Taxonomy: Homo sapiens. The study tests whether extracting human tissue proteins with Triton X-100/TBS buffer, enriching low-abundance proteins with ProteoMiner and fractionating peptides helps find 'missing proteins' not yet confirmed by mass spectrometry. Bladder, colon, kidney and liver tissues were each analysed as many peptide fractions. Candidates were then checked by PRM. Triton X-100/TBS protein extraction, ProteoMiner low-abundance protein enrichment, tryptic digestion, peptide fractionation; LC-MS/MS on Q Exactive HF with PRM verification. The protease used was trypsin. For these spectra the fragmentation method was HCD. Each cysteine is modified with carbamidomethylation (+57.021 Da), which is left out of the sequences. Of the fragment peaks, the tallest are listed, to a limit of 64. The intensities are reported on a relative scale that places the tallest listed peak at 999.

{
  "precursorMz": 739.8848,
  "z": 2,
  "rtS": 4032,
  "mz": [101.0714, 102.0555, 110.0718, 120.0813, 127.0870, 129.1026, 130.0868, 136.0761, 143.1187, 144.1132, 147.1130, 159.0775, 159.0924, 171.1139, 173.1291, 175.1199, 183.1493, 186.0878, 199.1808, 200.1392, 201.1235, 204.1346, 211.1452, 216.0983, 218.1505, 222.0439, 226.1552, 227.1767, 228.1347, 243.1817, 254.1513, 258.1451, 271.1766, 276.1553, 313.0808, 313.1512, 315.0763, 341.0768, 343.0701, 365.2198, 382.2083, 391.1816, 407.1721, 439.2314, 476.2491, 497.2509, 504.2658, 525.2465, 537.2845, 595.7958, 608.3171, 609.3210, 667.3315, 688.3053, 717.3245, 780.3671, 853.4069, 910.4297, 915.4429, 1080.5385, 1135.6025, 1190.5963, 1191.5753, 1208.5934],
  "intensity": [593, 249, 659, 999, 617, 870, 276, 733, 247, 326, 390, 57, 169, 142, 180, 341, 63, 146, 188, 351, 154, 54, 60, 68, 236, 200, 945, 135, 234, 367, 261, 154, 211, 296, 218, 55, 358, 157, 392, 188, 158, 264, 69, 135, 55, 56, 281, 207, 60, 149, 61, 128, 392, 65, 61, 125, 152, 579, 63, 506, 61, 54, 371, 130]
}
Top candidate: [Carbamyl]-KVQGIGWYLDEK
Conf.: 95%
Alternatives: K[Carbamyl]VQGIGWYLDEK - 5%
Formula: C68H103N17O20; Monoisotopic mass: 1477.7565 Da; Mass error: -1.0 ppm; Intensity explained: 50%; Cleavages seen: 9 of 11; Taxon: Homo sapiens; Measured neutral mass: 1477.755 Da
Assignments, assuming the first: 147.1130 is y1 +K; 276.1553 is y2 +E; 391.1816 is y3 +D; 504.2658 is y4 +L; 667.3315 is y5 +Y; 853.4069 is y6 +W; 910.4297 is y7 +G; 1080.5385 is y9 +GI; 1208.5934 is y10 +Q; 271.1766 is b2 +[Carbamyl]-KV; 129.1026 is y1-H2O; 130.0868 is y1-NH3; 258.1451 is y2-H2O; 1191.5753 is y10-NH3; 595.7958 is y10-H2O++; 254.1513 is b2-NH3; 382.2083 is b3-NH3; 439.2314 is b4-NH3; 144.1132 is a1; 243.1817 is a2; 228.1347 is int(GIG); 407.1721 is int(GWY); 101.0714 is Imm-Q; 102.0555 is Imm-E; 136.0761 is Imm-Y; 159.0924 is Imm-W